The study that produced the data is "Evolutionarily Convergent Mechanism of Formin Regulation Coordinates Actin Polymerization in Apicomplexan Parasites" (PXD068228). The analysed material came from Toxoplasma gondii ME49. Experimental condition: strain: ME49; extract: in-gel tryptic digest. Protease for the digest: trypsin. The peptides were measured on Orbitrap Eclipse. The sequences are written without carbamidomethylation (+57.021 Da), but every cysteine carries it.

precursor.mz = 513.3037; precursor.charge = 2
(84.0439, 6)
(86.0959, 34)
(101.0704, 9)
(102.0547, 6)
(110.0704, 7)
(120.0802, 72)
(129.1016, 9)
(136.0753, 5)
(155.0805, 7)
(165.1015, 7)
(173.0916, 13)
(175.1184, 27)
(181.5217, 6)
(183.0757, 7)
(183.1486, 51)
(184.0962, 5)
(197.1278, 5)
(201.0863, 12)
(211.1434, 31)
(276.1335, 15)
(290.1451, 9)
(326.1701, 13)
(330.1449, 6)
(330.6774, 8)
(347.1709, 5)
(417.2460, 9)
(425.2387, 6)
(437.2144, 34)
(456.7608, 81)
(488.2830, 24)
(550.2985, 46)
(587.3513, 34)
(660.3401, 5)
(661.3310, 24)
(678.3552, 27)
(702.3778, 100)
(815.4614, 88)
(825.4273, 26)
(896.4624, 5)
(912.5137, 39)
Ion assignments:
84.0439,Imm-E-18
86.0959,Imm-L/I
102.0547,Imm-E
175.1184,y1
183.1486,a2
211.1434,b2
326.1701,int. PLD
417.2460,y3
425.2387,int. PLDV
456.7608,y8^2
488.2830,y4
587.3513,y5
702.3778,y6
815.4614,y7
912.5137,y8
Possible sequences:
1. LPLDVALER, probability 0.99
Modifications: none | Monoisotopic mass: 1024.5917 Da | Mass error: +1.1 ppm | Matched intensity: 59% | Cleavages seen: 7 of 8 | From protein: Dense granule protein GRA14 (GRA14, A0A125YK96) | Residues whose order the peaks leave open: L7-E8